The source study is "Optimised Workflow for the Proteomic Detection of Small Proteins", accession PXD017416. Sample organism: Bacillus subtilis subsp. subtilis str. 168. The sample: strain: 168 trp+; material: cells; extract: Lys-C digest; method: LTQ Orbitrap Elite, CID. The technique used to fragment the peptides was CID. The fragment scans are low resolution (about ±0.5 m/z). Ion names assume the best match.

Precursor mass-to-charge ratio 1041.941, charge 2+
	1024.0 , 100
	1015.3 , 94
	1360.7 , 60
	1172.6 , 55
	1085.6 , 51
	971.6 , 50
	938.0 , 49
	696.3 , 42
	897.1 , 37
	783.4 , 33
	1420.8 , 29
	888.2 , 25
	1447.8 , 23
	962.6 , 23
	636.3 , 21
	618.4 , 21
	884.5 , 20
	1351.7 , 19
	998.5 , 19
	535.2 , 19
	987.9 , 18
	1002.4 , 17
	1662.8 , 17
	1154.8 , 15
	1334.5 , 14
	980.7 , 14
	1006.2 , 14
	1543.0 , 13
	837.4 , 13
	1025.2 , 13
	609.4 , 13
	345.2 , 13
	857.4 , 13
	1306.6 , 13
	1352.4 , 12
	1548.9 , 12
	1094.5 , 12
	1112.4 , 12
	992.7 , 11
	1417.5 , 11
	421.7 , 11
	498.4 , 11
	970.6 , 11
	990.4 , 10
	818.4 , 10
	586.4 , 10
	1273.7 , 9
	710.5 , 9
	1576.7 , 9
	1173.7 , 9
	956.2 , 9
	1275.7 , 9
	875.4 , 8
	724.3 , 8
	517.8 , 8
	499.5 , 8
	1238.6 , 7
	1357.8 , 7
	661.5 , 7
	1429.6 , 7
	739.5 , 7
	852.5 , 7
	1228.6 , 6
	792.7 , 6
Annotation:
| m/z | ion |
|---|---|
| 609.4 | y6 |
| 696.3 | y7 +S |
| 783.4 | y8 +S |
| 884.5 | y9 +T |
| 971.6 | y10 +S |
| 1085.6 | y11 +N |
| 1172.6 | y12 +S |
| 1273.7 | y13 +T |
| 1360.7 | y14 +S |
| 1447.8 | y15 +S |
| 724.3 | y15++ |
| 1548.9 | y16 +T |
| 1662.8 | y17 +N |
| 956.2 | y19++ +TF |
| 535.2 | b4 |
| 636.3 | b5 +T |
| 998.5 | b9 |
| 1429.6 | y15-H2O |
| 618.4 | b5-H2O |
| 1094.5 | b10-H2O |
| 1173.7 | y12 isotope |
Assignment: (cam)-DTFNTSSTSNSTSSSSSNSK, probability 0.80